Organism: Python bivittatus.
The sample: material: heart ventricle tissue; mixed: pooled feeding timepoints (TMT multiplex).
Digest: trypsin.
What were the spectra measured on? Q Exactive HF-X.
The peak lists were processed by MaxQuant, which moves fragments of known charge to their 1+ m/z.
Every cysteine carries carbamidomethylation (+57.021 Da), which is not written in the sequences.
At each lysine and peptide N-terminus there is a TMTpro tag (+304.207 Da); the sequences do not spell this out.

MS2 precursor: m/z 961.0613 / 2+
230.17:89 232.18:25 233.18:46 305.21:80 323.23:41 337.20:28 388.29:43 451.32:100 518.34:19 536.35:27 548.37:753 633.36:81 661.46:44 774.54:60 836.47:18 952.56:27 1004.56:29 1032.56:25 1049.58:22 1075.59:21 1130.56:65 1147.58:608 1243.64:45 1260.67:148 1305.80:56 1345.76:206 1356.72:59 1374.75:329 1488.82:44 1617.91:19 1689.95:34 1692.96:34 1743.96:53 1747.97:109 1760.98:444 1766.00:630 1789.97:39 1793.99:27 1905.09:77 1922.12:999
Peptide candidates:
- GRDWNVDLIPK | 99%
Chemical formula: C75[13C]14H143N19[15N]4O23 | Calculated mass: 1920.1078 Da | Error: +0.1 ppm | Matched intensity: 38% | Residues the ladder does not order: G1-R2, W4-V6
Ion assignments:
451.32 y1
548.37 y2
661.46 y3
774.54 y4
518.34 b2
633.36 b3
1032.56 b6
1147.58 b7
1260.67 b8
1130.56 b7-NH3
1243.64 b8-NH3
1356.72 b9-NH3
1004.56 a6
305.21 cleaved tag